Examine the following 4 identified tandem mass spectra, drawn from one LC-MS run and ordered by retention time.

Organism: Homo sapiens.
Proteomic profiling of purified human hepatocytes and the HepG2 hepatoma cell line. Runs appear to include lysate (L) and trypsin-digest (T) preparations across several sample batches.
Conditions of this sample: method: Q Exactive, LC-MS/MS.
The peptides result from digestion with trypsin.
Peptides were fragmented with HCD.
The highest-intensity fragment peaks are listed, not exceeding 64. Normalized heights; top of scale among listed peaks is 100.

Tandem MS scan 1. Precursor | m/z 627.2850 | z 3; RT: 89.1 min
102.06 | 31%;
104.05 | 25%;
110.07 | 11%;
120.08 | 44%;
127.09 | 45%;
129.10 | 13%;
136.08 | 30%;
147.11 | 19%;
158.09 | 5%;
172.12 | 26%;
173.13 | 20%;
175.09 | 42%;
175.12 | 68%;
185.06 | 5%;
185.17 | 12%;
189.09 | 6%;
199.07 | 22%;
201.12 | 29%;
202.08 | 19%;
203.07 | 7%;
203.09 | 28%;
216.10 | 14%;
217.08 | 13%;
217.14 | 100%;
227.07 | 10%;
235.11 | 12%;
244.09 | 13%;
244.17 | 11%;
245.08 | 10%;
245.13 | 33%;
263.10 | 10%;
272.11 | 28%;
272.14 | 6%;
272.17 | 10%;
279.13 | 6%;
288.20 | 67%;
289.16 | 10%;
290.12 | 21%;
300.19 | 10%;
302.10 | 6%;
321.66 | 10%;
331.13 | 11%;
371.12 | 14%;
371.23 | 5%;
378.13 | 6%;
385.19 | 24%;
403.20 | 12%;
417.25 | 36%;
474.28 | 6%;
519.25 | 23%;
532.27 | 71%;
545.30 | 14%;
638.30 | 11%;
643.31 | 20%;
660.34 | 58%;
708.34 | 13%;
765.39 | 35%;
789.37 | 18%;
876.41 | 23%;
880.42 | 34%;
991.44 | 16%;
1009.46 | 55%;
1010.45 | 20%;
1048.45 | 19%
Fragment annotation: 532.27: y4, 175.12: y1, 288.20: y2, 660.34: y5, 175.09: a2, 417.25: y3, 102.06: imm. E, 201.12: SL internal, 203.09: b2, 272.11: b3-H2O, 104.05: imm. M, 385.19: b4-H2O, 876.41: y7, 199.07: SE-H2O internal, 290.12: b3, 643.31: y5-NH3, 173.13: SL-CO internal, 202.08: SN internal, 1048.45: y9, 789.37: y6, 991.44: y8, 216.10: NE-CO internal, 244.09: NE internal, 217.08: SE internal, 403.20: b4, 331.13: SNE internal, 227.07: N[Deamidated]E-H2O internal, 300.19: SLV internal, 321.66: y5-H2O++, 245.08: N[Deamidated]E internal, 203.07: DS internal, 189.09: SE-CO internal, 302.10: EGD internal, 158.09: y1-NH3, 185.06: DS-H2O internal
Possible peptides:
1. AMSLVSNEGDSEQN[Deamidated]EIR (prob. 0.99)
Chemical formula: C74H122N22O33S; Bonds covered: 12 of 16; Protein match: Inositol 1,4,5-trisphosphate-gated calcium channel ITPR2 (ITPR2, Q14571); Organism: Homo sapiens

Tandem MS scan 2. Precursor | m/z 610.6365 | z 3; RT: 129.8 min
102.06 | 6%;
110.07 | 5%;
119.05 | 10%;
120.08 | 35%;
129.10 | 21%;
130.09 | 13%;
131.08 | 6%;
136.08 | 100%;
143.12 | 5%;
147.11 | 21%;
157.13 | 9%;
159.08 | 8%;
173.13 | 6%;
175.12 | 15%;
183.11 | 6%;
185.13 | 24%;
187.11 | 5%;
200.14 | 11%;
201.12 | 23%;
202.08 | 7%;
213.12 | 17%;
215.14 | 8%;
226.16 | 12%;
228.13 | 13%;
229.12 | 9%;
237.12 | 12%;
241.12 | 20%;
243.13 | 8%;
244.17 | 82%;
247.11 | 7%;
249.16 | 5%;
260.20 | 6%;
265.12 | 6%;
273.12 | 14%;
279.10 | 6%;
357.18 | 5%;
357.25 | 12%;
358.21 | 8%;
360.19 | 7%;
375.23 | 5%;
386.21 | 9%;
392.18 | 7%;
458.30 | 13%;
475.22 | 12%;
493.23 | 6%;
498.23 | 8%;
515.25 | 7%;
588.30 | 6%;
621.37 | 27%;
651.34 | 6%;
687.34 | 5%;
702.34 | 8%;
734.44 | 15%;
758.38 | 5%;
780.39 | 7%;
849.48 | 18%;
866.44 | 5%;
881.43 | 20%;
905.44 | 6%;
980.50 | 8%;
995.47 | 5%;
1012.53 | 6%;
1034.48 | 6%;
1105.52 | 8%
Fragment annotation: 136.08: imm. Y, 244.17: y2, 621.37: y5, 201.12: DL-CO internal, 129.10: y1-H2O, 147.11: y1, 849.48: y7, 734.44: y6, 273.12: b3, 130.09: y1-NH3, 228.13: NL internal, 458.30: y4, 237.12: TY-CO internal, 226.16: y2-H2O, 357.25: y3, 200.14: NL-CO internal, 229.12: DL internal, 386.21: b4, 159.08: b2, 243.13: LE internal, 215.14: TI internal, 498.23: b5-NH3, 358.21: a4, 247.11: TY-H2O internal, 392.18: YDL internal, 515.25: b5, 202.08: SN internal, 265.12: TY internal, 131.08: a2, 493.23: TYDL internal, 1012.53: y8, 102.06: imm. E, 279.10: YD internal, 357.18: NLE internal
Possible peptides:
1. ASNLEN[Deamidated]STYDLYTIPK (prob. 0.95)
Chemical formula: C81H124N18O30; Bonds covered: 12 of 15; Protein match: Coatomer subunit alpha (COPA, P53621); Organism: Homo sapiens

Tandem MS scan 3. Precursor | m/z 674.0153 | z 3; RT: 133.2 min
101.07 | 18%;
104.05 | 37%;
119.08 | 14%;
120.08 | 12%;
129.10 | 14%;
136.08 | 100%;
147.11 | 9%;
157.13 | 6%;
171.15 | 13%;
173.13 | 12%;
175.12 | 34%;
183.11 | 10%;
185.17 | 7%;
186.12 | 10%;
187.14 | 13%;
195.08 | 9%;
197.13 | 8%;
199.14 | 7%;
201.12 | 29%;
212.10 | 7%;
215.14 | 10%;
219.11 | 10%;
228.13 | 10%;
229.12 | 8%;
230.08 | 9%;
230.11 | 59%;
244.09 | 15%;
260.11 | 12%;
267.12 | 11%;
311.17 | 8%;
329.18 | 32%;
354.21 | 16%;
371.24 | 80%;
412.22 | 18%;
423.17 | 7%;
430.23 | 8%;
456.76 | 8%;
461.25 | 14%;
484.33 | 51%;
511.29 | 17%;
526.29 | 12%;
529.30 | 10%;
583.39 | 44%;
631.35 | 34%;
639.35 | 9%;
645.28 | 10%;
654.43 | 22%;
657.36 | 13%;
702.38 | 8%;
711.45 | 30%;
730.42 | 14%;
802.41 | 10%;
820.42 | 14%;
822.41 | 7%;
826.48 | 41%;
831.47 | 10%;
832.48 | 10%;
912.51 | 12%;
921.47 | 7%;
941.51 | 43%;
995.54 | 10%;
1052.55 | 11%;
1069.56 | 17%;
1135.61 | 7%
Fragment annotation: 136.08: imm. Y, 371.24: y3, 230.11: b2, 484.33: y4, 583.39: y5, 941.51: y9, 826.48: y8, 104.05: imm. M, 175.12: y1, 329.18: b3, 711.45: y7, 201.12: VT internal, 654.43: y6, 101.07: imm. Q, 412.22: b4-H2O, 511.29: b5-H2O, 1069.56: y10, 354.21: y3-NH3, 244.09: QD internal, 820.42: b7, 657.36: b6, 173.13: VT-CO internal, 260.11: MQ internal, 526.29: y10-H2O++, 1052.55: y10-NH3, 183.11: VT-H2O internal, 529.30: b5, 228.13: QV internal, 802.41: b7-H2O, 186.12: y3++, 639.35: b6-H2O, 430.23: b4, 197.13: PV internal, 311.17: b3-H2O, 212.10: b2-H2O, 423.17: QYM internal
Possible peptides:
1. TQVTVQYMQDN[Deamidated]GAVIPVR (prob. 0.99)
Chemical formula: C87H142N24O29S; Bonds covered: 15 of 17; Protein match: S-adenosylmethionine synthase isoform type-1 (MAT1A, Q00266); Organism: Homo sapiens

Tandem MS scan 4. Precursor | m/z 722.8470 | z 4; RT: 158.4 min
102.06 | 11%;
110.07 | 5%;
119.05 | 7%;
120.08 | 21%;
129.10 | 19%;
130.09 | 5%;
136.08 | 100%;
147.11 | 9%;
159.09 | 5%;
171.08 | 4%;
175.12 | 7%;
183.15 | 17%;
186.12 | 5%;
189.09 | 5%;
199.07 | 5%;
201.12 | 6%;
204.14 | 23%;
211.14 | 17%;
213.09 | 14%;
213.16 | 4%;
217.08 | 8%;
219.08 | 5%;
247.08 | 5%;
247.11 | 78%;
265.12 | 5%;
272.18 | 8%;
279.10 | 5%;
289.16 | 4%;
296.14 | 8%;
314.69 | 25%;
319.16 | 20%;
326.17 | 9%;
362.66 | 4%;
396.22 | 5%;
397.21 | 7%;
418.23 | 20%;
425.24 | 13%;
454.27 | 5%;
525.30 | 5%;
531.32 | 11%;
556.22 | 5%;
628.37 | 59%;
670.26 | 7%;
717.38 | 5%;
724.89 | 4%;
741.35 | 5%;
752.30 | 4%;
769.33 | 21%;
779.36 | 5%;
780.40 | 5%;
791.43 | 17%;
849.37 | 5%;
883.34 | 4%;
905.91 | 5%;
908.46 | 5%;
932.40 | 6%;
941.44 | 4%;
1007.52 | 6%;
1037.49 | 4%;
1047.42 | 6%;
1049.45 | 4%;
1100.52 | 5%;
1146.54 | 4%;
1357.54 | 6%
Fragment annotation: 136.08: imm. Y, 628.37: y6, 314.69: y6++, 204.14: y2, 120.08: imm. F, 769.33: b7, 418.23: y4, 319.16: y3, 129.10: y1-H2O, 183.15: PI-CO internal, 791.43: y7, 211.14: PI internal, 213.09: PN[Deamidated] internal, 425.24: PIVD internal, 102.06: imm. E, 531.32: y5, 326.17: PN[Deamidated]L internal, 147.11: y1, 217.08: SE internal, 296.14: b3, 397.21: PN[Deamidated]LA internal, 670.26: b6, 1007.52: y9, 1047.42: b9, 932.40: b8, 556.22: b5, 130.09: y1-NH3, 905.91: b15++, 199.07: SE-H2O internal, 454.27: KPN[Deamidated]L internal, 396.22: y7++, 110.07: imm. H, 189.09: SE-CO internal, 186.12: y2-H2O, 279.10: YD internal, 849.37: b14++, 941.44: b16++, 213.16: IV internal, 752.30: b7-NH3
Possible peptides:
1. GTHMENVYDFYKPN[Deamidated]LASEYPIVDGK (prob. 0.99)
Chemical formula: C131H190N30O42S; Bonds covered: 16 of 24; Protein match: Hydroxymethylglutaryl-CoA synthase, mitochondrial (HMGCS2, P54868); Organism: Homo sapiens